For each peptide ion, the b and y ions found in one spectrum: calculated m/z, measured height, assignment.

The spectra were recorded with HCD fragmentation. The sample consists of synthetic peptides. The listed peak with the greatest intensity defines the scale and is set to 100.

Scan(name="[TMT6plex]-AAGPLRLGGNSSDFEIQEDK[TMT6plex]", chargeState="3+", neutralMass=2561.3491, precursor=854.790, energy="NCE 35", peak_mz=[301.207,372.244,376.276,398.256,429.266,454.798,491.303,511.819,568.841,612.357,620.345,639.403,655.873,713.386,748.404,786.920,851.442,861.488,907.984,972.013,990.531,1036.534,1067.552,1094.048,1096.063,1131.582,1137.599,1252.626,1339.658,1425.765,1701.876], abundance=[20.3,10.8,94.6,9.5,10.8,1.4,25.7,1.4,4.1,2.7,29.7,6.8,4.1,100.0,43.2,13.5,71.6,28.4,17.6,16.2,13.5,14.9,5.4,31.1,9.5,16.2,28.4,4.1,4.1,10.8,6.8], annotation=["b1","b2","y1","b6++","b3","b7++","y2","b9++","b10++","b11++","y3","b5","b12++","b13++","y4","b14++","b15++","y5","b16++","b17++","y6","b18++","y17++","b19++","y18++","y19++","y7","y8","y9","b13","b15"])

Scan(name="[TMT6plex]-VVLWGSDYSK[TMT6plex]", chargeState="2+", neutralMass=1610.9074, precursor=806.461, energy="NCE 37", peak_mz=[329.239,376.276,428.307,463.308,541.391,626.371,727.470,741.398,784.492,828.430,871.524,885.452,986.551,1071.531,1149.614,1184.615,1236.646,1283.683], abundance=[100.0,28.0,100.0,25.0,76.0,53.0,15.0,12.0,9.0,13.0,4.0,53.0,23.0,45.0,4.0,25.0,2.0,20.0], annotation=["b1","y1","b2","y2","b3","y3","b4","y4","b5","y5","b6","y6","b7","y7","b8","y8","b9","y9"])

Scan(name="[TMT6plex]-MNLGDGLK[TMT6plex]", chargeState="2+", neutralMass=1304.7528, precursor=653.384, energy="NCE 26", peak_mz=[361.211,376.276,475.254,489.360,546.381,588.338,645.359,661.408,718.430,760.386,817.408,831.514,930.492,945.557], abundance=[22.0,20.0,15.0,3.0,100.0,19.0,22.0,6.0,25.0,94.0,4.0,10.0,11.0,22.0], annotation=["b1","y1","b2","y2","y3","b3","b4","y4","y5","b5","b6","y6","b7","y7"])